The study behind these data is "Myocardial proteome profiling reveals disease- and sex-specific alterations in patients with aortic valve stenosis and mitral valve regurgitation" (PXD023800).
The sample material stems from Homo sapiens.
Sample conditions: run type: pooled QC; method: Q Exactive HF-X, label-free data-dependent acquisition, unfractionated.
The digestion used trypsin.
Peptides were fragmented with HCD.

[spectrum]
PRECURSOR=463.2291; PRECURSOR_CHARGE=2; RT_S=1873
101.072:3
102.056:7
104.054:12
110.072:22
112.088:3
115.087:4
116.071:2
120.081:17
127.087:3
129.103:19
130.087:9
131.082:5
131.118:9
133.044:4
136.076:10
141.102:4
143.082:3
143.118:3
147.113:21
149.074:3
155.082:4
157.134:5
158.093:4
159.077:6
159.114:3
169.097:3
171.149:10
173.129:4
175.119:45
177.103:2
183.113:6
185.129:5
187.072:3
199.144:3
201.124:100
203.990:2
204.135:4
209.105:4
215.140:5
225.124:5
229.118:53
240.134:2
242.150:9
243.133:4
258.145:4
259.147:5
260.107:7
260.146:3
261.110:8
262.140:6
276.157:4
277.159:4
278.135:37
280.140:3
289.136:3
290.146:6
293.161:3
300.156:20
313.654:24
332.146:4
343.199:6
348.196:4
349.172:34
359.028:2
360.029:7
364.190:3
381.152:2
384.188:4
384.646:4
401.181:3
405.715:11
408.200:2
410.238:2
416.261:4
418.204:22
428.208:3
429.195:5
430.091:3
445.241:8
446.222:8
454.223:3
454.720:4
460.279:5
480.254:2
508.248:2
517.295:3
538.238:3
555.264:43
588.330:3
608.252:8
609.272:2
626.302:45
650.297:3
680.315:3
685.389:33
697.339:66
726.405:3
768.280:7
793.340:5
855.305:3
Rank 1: DLAAHQDR
ID confidence: 99%
Other possibilities: none in contention
PTMs: none
Formula: C37H60N14O14
Calculated mass: 924.4413 Da
Mass error: +2.5 ppm
Bonds covered: 7 of 7
Identified fragments: 101.072 imm(Q), 110.072 imm(H), 112.088 imm(R-NH3), 115.087 int. AA-CO, 143.082 int. AA, 157.134 int. LA-CO, 158.093 y1-NH3, 175.119 y1, 185.129 int. LA, 201.124 a2, 209.105 int. AH, 229.118 b2, 278.135 y4++, 280.140 int. AAH, 290.146 y2, 300.156 b3, 313.654 y5++, 349.172 y6++, 381.152 int. HQD, 401.181 y3-NH3, 405.715 y7++, 408.200 int. AAHQ, 418.204 y3, 454.223 p-H2O++, 454.720 p-NH3++, 480.254 a5, 508.248 b5, 538.238 y4-NH3, 555.264 y4, 609.272 y5-NH3, 626.302 y5, 680.315 y6-NH3, 697.339 y6